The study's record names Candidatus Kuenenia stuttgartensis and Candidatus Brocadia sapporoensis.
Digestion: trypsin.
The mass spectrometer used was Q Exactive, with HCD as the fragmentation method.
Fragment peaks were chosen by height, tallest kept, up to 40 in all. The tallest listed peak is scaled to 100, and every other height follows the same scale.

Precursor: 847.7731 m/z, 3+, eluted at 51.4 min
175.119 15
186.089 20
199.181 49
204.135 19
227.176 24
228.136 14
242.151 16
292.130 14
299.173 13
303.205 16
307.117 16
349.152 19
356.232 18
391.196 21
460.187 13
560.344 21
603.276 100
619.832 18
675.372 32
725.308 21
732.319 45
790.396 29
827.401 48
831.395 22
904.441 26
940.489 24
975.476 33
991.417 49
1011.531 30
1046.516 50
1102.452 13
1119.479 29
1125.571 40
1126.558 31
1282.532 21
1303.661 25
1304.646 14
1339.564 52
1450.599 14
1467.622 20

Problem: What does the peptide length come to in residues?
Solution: 24 residues.

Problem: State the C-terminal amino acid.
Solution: K = lysine.

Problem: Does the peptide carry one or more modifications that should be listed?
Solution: Yes, it carries deamidation on N18.

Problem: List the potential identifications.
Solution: KVQNQNDIANIGSIAANN[Deamidated]DKEVGK
Confidence: 95%

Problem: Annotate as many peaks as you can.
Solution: 204.14 = y2 | 299.17 = int(IAN) | 303.21 = y3 | 356.23 = b3 | 560.34 = y5 | 619.83 = b11(2+) | 675.37 = y6 | 790.40 = y7 | 827.40 = b7 | 904.44 = y8 | 940.49 = b8 | 975.48 = y9 | 1011.53 = b9 | 1046.52 = y10 | 1125.57 = b10 | 1303.66 = y13

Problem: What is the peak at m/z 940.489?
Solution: You are looking at b8 at m/z 940.489, which corresponds to the first 8 residues (KVQNQNDI), charge 1+.